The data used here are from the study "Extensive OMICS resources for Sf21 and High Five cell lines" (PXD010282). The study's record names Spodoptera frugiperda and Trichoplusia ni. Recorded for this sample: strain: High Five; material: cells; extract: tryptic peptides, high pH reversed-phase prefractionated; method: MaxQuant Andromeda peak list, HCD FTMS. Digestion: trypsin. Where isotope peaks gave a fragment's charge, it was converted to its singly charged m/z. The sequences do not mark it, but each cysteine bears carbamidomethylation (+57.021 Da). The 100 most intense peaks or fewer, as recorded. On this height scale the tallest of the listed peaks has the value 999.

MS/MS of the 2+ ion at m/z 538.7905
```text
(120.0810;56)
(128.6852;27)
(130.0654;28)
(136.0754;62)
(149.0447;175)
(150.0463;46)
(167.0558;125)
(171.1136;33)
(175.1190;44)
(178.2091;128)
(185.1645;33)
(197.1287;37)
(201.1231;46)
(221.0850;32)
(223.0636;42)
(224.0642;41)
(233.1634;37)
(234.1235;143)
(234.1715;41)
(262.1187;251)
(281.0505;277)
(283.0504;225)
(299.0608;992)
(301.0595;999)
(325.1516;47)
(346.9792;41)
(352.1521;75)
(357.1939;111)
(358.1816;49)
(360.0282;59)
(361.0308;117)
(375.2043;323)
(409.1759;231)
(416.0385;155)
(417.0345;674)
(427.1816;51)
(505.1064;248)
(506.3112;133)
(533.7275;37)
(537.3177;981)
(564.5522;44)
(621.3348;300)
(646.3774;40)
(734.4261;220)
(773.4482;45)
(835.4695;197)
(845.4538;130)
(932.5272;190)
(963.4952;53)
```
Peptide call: SGPTLDAFLR (very high, 99%)
Chemical formula: C48H77N13O15 | Calculated monoisotopic mass: 1075.5662 Da | Error: +0.2 ppm | Explained intensity: 14% | Bonds covered: 6 of 9
Peak labels: 120.0810 [imm. F], 175.1190 [y1], 325.1516 [b4-H2O], 506.3112 [y4], 621.3348 [y5], 734.4261 [y6], 835.4695 [y7], 932.5272 [y8]